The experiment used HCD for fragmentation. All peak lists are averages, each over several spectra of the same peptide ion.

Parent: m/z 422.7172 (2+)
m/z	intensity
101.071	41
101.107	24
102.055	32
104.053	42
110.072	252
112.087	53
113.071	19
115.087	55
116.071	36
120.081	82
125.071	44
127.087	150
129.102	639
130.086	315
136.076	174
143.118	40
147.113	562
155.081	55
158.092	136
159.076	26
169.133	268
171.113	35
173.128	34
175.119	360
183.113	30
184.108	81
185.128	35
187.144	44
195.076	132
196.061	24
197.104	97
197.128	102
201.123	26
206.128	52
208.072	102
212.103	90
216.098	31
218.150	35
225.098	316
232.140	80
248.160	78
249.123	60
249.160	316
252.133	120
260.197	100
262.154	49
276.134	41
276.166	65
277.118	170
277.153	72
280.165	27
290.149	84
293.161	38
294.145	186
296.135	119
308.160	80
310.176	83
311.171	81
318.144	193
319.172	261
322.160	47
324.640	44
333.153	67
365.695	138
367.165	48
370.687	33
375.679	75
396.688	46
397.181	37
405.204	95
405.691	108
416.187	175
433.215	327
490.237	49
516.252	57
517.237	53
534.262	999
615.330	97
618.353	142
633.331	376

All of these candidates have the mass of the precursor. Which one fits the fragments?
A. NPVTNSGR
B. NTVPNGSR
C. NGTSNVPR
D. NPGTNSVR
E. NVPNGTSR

Answer A: NPVTNSGR. How many b and y ions does each candidate match? 9 for A, 6 for B, 2 for C, 4 for D and 5 for E.

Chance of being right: 99%
Peaks accounted for: y1 (175.119), y2 (232.140), y3 (319.172), y4 (433.215), y5 (534.262), y6 (633.331), y7(2+) (365.695), b2 (212.103), b3 (311.171), y1-NH3 (158.092), y4-NH3 (416.187), y5-H2O (516.252), y5-NH3 (517.237), y6-H2O(2+) (308.160), b2-NH3 (195.076), b3-H2O (293.161), b3-NH3 (294.145), a2 (184.108), imm(R-NH3) (112.087)